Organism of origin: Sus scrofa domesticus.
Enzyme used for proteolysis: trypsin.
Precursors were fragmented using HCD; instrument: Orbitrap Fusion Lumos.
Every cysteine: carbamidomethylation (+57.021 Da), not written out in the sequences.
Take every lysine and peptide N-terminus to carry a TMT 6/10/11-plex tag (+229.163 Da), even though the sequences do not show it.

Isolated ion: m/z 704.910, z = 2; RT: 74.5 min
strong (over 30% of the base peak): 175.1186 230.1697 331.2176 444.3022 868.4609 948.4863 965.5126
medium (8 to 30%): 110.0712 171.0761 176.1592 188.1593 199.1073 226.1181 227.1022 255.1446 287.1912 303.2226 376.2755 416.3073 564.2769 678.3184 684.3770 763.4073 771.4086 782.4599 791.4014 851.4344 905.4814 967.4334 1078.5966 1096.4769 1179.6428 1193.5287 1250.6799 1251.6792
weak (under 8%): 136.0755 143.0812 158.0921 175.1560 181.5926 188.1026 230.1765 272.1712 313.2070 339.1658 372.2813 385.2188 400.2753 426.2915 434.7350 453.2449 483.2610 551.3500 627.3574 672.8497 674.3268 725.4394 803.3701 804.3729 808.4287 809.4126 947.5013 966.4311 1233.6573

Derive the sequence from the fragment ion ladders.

With a charge of 2+, the precursor at m/z 704.910 amounts to 1407.805 Da as a neutral molecule.

Stepping through the y ions from the C-terminus, beginning from water plus a proton (19.018):
y1 175.1186: +156.1008 = R
y 627.3574: +452.2388 = a gap, not read here
y 684.3770: +57.0196 = G
y 771.4086: +87.0316 = S
y 868.4609: +97.0523 = P
y 965.5126: +97.0517 = P
y 1078.5966: +113.0840 = L/I
The last y ion falls 330.22 short of MH+, which corresponds to T with the terminal +229.16

b ions, from the N-terminus, starting at a proton (1.007):
b1 331.2176: +330.2103 = T with the terminal +229.16
b2 444.3022: +113.0846 = L/I
b 725.4394: +281.1372 = a gap, not read here
b 782.4599: +57.0205 = G

Partial sequence: TLPPSG<452.2388>R. L is written for L/I.

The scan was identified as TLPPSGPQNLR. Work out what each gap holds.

PQNL accounts for the 452.2388 gap (calc. 452.238).
The peptide's calculated mass is 1407.804 Da.

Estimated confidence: near certain, 99%
Fragment ions: 158.0921 [y1-NH3]; 175.1186 [y1]; 226.1181 [int PQ]; 230.1697 [tag ion]; 303.2226 [a1]; 331.2176 [b1]; 339.1658 [int PPSG]; 385.2188 [y3-NH3]; 416.3073 [a2]; 426.2915 [b2-H2O]; 434.7350 [y8^2+]; 444.3022 [b2]; 453.2449 [int PQNL]; 483.2610 [y9^2+]; 564.2769 [int PPSGPQ]; 627.3574 [y5]; 684.3770 [y6]; 725.4394 [b5]; 771.4086 [y7]; 782.4599 [b6]; 851.4344 [y8-NH3]; 868.4609 [y8]; 947.5013 [y9-H2O]; 948.4863 [y9-NH3]; 965.5126 [y9]; 1078.5966 [y10]